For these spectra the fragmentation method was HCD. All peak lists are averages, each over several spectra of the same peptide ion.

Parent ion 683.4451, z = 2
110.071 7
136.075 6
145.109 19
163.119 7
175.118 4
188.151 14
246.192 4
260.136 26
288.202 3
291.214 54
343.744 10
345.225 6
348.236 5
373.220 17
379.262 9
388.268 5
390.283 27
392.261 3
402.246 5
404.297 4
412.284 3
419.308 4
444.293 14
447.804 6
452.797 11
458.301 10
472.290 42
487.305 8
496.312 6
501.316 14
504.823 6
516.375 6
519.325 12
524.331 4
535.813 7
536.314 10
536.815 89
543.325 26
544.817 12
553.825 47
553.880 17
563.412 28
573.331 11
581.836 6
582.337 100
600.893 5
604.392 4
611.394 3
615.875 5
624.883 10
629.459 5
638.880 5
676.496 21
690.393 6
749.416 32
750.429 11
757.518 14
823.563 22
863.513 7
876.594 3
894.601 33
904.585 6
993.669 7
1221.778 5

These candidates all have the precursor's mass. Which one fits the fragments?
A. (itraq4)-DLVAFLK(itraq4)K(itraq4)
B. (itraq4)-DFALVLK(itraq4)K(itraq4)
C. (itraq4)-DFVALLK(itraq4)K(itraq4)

A, sequence (itraq4)-DLVAFLK(itraq4)K(itraq4). Number of matched b and y ions: 14 for A, 6 for B and 6 for C.

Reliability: 99%
Peak assignments:
291.214	y1
563.412	y2
676.496	y3
823.563	y4
412.284	y4^2
894.601	y5
447.804	y5^2
993.669	y6
553.880	y7^2
260.136	b1
373.220	b2
472.290	b3
543.325	b4
690.393	b5
345.225	a2
444.293	a3
604.392	int. AFLK(itraq4)
145.109	tag ion